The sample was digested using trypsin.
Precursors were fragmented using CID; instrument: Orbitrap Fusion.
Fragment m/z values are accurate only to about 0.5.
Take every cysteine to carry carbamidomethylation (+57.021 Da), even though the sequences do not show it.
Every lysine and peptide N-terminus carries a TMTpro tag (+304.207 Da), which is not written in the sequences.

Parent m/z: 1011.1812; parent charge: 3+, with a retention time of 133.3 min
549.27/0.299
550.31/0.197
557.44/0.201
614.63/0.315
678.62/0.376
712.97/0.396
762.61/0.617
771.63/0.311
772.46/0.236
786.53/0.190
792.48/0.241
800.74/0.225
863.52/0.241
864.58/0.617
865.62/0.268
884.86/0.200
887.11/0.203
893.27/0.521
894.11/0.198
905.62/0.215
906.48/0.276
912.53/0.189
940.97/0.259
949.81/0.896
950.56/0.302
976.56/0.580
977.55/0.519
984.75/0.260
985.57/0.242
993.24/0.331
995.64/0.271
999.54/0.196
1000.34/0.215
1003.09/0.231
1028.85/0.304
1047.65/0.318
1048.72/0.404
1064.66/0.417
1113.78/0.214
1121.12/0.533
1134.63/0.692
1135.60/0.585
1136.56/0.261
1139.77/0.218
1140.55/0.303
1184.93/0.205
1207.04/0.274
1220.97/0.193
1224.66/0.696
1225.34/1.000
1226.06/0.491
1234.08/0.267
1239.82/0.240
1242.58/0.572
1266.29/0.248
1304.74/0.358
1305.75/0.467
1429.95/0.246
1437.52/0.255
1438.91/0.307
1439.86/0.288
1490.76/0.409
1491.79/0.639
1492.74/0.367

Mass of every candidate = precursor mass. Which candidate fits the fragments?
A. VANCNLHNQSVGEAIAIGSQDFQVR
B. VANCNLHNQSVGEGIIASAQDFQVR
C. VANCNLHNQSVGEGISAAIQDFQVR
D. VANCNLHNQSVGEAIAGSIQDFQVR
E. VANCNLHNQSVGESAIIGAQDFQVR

It is C, VANCNLHNQSVGEGISAAIQDFQVR.

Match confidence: 0.99
Fragment matches:
549.27	y4
557.44	b7++
614.63	b8++
678.62	b9++
771.63	b11++
786.53	y15-H2O++
792.48	y6
863.52	b5
864.58	b13++
893.27	b14++
905.62	y7
940.97	b15-NH3++ or b15-H2O++
949.81	b15++
976.56	y8 or b6
993.24	b16++
1028.85	y19++ or b17++
1047.65	y9
1134.63	y10
1135.60	y10 13C
1184.93	b20++
1242.58	b21++
1304.74	y12
1490.76	y14